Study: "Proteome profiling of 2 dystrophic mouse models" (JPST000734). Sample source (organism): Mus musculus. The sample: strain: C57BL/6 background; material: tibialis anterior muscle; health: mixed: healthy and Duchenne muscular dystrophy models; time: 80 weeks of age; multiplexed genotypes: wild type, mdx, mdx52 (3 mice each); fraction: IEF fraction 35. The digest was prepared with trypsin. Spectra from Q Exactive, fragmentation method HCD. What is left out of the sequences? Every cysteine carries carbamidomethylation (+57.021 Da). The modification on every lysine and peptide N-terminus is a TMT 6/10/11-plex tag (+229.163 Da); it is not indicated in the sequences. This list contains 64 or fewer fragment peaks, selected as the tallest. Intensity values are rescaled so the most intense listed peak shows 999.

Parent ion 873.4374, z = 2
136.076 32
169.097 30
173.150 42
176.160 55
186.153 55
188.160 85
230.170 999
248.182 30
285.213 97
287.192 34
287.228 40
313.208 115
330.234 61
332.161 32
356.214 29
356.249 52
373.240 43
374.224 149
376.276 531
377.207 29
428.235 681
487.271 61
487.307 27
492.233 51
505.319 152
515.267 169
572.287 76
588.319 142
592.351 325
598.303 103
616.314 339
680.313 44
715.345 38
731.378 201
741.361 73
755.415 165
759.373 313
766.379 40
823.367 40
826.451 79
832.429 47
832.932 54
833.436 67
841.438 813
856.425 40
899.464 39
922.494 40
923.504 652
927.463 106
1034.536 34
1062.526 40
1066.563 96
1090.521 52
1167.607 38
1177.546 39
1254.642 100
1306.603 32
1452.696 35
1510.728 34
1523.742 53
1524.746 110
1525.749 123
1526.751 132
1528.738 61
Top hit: M(+15.99)DSTE(+14.02)PAYSEK
Certainty: 90%
Close rivals: none
Modified residues: oxidation on M1 and methylation on E5
Elemental formula: C69[13C]8H122N14[15N]2O27S
Share of listed intensity explained: 70%
Backbone bonds with an ion: 10 of 10
Species: Mus musculus
Measured neutral mass: 1744.860 Da
Order not fixed by the main ion series: none
Peaks accounted for: 136.08 [immonium Y], 230.17 [tag ion], 332.16 [PAY internal], 376.28 [y1], 377.21 [b1], 428.24 [b2-CH4SO], 487.31 [y2-H2O], 492.23 [b2], 505.32 [y2], 515.27 [b3-CH4SO], 592.35 [y3], 616.31 [b4-CH4SO], 680.31 [b4], 755.42 [y4], 759.37 [b5-CH4SO], 823.37 [b5], 826.45 [y5], 841.44 [parent-CH4SO++], 856.43 [b6-CH4SO], 923.50 [y6], 927.46 [b7-CH4SO], 1066.56 [y7], 1090.52 [b8-CH4SO], 1167.61 [y8], 1254.64 [y9], 1306.60 [b10-CH4SO]